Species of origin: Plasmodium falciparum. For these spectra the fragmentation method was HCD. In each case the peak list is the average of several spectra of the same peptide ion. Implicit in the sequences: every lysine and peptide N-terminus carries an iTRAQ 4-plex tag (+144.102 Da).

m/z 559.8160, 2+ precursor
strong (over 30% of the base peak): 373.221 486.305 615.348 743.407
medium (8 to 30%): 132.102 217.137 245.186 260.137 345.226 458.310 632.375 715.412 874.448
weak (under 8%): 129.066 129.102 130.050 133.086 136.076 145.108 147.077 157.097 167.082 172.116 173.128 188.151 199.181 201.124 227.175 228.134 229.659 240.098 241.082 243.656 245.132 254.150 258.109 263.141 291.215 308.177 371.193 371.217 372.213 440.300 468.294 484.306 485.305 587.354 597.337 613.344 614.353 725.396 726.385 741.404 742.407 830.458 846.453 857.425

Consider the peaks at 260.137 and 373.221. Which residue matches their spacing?
The gap is 113.084, which matches leucine or isoleucine (L/I), residue mass 113.084.

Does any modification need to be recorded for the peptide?
No modification to report.

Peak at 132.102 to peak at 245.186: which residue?
That is a gap of 113.084, so it matches leucine or isoleucine (L/I) (residue mass 113.084).

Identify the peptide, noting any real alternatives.
DLIEQMLI
Assignment confidence: high, 99%
Other candidates: none

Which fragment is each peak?
132.102: y1, 145.108: whole tag, 217.137: ML-CO internal, 227.175: y2-H2O, 240.098: EQ-H2O internal, 245.132: ML internal, 245.186: y2, 258.109: EQ internal, 260.137: b1, 345.226: a2, 371.193: IEQ internal, 373.221: b2, 458.310: a3, 468.294: b3-H2O, 486.305: b3, 587.354: a4, 597.337: b4-H2O, 615.348: b4, 715.412: a5, 725.396: b5-H2O, 726.385: b5-NH3, 743.407: b5, 846.453: a6, 857.425: b6-NH3, 874.448: b6